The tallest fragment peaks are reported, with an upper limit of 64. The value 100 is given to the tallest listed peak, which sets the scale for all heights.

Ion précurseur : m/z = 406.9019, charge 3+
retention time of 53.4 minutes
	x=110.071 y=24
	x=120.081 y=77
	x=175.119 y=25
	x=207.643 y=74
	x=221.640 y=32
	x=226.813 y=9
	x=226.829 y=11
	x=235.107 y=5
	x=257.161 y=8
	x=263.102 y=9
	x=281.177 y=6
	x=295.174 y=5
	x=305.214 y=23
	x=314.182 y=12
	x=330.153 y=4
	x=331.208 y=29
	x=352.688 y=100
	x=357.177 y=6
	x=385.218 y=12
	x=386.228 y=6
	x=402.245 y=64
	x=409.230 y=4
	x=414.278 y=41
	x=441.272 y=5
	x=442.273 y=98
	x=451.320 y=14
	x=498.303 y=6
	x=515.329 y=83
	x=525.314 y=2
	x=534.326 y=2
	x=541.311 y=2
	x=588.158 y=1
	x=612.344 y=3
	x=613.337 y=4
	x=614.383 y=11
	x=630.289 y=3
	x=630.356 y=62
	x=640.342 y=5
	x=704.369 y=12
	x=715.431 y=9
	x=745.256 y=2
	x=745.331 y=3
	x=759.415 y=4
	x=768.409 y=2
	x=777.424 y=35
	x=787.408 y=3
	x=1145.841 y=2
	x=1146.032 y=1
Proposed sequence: [TMTpro]-HFDLAGVR
Confidence: confident
Lower-ranked matches: none in contention
Molecular formula: C49[13C]7H88N14[15N]2O14
Bond coverage: 6 of 7
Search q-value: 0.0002
Assigned peaks: y1 (175.119), y3 (331.208), y4 (402.245), y5 (515.329), y6 (630.356), y7 (777.424), b1 (442.273), b1^2 (221.640), b2^2 (295.174), b3 (704.369), b3^2 (352.688), b4^2 (409.230), y2-17 (257.161), y3-17 (314.182), y4-17 (385.218), y5-17 (498.303), y6-18 (612.344), y7-18 (759.415), a1 (414.278), int FD-28 (235.107), int FD (263.102), int DLAG (357.177), immonium H (110.071), immonium F (120.081), intact tag (305.214)

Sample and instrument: Proteolysis was carried out with trypsin. Acquired on Orbitrap Fusion Lumos.